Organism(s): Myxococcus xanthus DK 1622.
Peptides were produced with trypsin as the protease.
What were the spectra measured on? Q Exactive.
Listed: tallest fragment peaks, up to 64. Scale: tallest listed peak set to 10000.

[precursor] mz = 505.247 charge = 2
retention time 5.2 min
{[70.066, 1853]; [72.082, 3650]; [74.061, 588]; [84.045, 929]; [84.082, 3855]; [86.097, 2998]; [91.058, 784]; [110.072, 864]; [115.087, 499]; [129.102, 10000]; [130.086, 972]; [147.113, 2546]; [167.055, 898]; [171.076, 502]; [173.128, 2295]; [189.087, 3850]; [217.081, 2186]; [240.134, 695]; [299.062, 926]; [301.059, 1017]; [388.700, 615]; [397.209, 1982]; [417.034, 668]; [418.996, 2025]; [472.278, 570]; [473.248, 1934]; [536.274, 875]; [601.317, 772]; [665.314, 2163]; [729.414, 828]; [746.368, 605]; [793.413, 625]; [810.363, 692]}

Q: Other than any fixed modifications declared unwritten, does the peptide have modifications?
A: Yes, specifically oxidation on M6.

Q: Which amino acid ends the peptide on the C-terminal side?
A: It is lysine (K).

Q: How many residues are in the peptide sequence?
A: 8 residues.

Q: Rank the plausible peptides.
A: {"SEKEEM[Oxidation]IK": "firm"}

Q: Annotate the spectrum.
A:
147.11 → y1
536.27 → y4
665.31 → y5
793.41 → y6
397.21 → y6^2+
217.08 → b2
129.10 → y1-18
130.09 → y1-17
472.28 → y4-64
601.32 → y5-64
729.41 → y6-64
388.70 → y6-17^2+
189.09 → a2
473.25 → precursor-64^2+
84.05 → imm. E-18
84.08 → imm. K-17
86.10 → imm. L/I

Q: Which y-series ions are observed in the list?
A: y1, y4, y5 and y6.

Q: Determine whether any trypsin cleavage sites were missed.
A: Number missed: 1, directly after K3.

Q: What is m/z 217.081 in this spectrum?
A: m/z 217.081 represents b2, namely the first 2 residues (SE), charge 1+.